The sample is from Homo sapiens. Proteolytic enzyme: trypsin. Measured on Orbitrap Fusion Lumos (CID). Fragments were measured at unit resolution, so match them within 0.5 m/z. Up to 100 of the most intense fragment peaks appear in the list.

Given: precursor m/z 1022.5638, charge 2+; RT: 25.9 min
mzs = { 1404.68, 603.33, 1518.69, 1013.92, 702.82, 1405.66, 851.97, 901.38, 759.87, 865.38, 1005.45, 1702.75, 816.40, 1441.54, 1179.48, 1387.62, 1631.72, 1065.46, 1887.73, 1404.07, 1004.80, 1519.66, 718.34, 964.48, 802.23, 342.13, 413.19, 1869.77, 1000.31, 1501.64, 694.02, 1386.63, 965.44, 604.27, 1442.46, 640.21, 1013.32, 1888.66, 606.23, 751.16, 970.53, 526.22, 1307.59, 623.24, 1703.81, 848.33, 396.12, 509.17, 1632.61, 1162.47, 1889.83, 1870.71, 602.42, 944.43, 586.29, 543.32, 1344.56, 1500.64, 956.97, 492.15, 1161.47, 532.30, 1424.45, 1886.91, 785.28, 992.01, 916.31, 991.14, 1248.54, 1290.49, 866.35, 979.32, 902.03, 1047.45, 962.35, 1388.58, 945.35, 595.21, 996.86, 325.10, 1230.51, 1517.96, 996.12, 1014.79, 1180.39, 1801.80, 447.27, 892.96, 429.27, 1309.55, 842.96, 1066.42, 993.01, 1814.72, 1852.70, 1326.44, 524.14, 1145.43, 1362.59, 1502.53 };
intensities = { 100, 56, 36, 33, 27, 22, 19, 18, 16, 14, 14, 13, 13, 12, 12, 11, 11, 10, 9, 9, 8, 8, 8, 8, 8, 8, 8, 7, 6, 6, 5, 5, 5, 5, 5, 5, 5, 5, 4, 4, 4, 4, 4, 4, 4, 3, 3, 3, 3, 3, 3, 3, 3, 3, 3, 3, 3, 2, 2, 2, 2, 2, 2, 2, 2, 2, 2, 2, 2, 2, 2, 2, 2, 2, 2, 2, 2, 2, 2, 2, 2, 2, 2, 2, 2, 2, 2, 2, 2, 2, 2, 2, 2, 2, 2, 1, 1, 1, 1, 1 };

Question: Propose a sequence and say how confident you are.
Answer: NQVALNPQNTVFDAK(tmt)R (99%)

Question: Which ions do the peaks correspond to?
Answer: 325.10 [b3-NH3], 342.13 [b3], 396.12 [b4-NH3], 413.19 [b4], 509.17 [b5-NH3], 526.22 [b5], 532.30 [y2], 586.29 [y3-NH3], 603.33 [y3], 604.27 [y3 isotope], 623.24 [b6-NH3], 640.21 [b6], 702.82 [y10 2+], 718.34 [y4], 759.87 [y11 2+], 816.40 [y12 2+], 851.97 [y13 2+], 865.38 [y5 or b8], 901.38 [y14 2+], 962.35 [b9-NH3], 964.48 [y6], 979.32 [b9], 1013.92 [parent-H2O 2+], 1047.45 [y7-H2O], 1065.46 [y7], 1066.42 [y7 isotope], 1179.48 [b11 or y8], 1290.49 [y9-NH3], 1307.59 [y9], 1309.55 [b12-NH3], 1386.63 [y10-H2O], 1387.62 [y10-NH3], 1388.58 [y10-NH3 isotope], 1404.68 [y10], 1405.66 [y10 isotope], 1441.54 [b13], 1442.46 [b13 isotope], 1500.64 [y11-H2O], 1501.64 [y11-NH3], 1502.53 [y11-NH3 isotope], 1518.69 [y11], 1519.66 [y11 isotope], 1631.72 [y12], 1632.61 [y12 isotope], 1702.75 [y13], 1703.81 [y13 isotope], 1869.77 [b15], 1870.71 [b15 isotope]

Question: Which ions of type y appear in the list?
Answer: y2, y3, y4, y6, y7, y9, y10, y11, y12, y13 and y14.

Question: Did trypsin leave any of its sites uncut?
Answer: It contains 1, located after K15.

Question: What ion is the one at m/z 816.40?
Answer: m/z 816.40 is assigned as y12 2+, that is, the last 12 residues (LNPQNTVFDAKR), charge 2+.

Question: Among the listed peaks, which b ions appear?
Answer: b3, b4, b5, b6, b9, b13 and b15.